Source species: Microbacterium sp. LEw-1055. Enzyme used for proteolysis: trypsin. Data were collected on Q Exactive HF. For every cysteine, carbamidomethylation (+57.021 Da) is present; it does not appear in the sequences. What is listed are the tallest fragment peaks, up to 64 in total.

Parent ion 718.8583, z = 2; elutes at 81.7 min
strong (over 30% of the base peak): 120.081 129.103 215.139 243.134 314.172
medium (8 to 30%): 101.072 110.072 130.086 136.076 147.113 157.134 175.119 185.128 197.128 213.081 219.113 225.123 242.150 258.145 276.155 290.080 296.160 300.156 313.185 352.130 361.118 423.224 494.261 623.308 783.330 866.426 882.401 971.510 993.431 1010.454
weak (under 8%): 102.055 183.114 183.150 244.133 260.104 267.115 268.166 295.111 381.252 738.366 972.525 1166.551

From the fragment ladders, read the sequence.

The neutral mass calculated from the precursor m/z 718.8583 and charge 2+ is 1435.702 Da.

Take water plus a proton (19.018) as the start and read the y series from the C-terminus:
y1 147.113: +128.095 = K
y2 276.155: +129.042 = E
y3 423.224: +147.069 = F
y4 494.261: +71.037 = A
y5 623.308: +129.047 = E
y6 783.330: +160.022 = C(+57.02)
y7 882.401: +99.071 = V
y8 1010.454: +128.053 = Q
End of the y ladder to MH+: 426.26 = an unread stretch

In the b series, reading runs from the N-terminus and begins at a proton (1.007):
b2 243.134: +242.127 = a mass that would fit E + L/I, or K + N
b3 314.172: +71.038 = A

The complement of y 1010.454 lies 113.09 from b 314.172: L/I

Partial sequence: [242.127]ALQVCEAFEK. I and L are not distinguished.

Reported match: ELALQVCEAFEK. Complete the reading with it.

EL accounts for the 242.127 gap (calc. 242.127).
Peptide mass: 1435.702 Da (calculated).

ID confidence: 99%
Fragment annotation: 101.072 imm Q, 102.055 a1, 120.081 imm F, 129.103 y1-H2O, 130.086 y1-NH3, 147.113 y1, 157.134 int. LA-CO, 185.128 int. LA, 215.139 a2, 219.113 int. AF, 225.123 b2-H2O, 242.150 int. LQ, 243.134 b2, 258.145 y2-H2O, 260.104 int. VC, 276.155 y2, 290.080 int. CE, 296.160 b3-H2O, 313.185 int. ALQ, 314.172 b3, 361.118 int. CEA, 423.224 y3, 494.261 y4, 623.308 y5, 783.330 y6, 882.401 y7, 993.431 y8-NH3, 1010.454 y8